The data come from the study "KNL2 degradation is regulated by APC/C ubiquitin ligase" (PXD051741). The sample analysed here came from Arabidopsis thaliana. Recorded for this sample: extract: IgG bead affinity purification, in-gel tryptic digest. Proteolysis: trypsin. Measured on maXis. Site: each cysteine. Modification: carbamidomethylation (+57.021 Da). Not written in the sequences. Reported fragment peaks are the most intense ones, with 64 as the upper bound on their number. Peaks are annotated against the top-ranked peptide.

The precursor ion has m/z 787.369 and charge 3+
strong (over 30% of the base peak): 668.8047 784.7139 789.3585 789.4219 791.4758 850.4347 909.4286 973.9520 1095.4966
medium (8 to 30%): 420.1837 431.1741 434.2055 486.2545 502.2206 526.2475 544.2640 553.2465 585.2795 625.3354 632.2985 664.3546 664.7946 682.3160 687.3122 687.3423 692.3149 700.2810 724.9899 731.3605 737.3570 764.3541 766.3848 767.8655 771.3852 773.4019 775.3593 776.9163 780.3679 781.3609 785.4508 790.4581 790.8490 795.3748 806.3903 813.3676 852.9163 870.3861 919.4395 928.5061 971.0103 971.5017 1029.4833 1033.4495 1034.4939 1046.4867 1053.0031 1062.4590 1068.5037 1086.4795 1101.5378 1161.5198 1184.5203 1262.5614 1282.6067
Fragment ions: 781.3609 [p-H2O 3+], 795.3748 [y13 2+], 909.4286 [y15 2+], 973.9520 [y16 2+], 1029.4833 [y17-NH3 2+], 1086.4795 [y18-H2O 2+], 1095.4966 [y18 2+]
Top hit: GLDQEDLDLTNDDHFIDKEK (prob. 60%)
Neutral mass: 2359.085 Da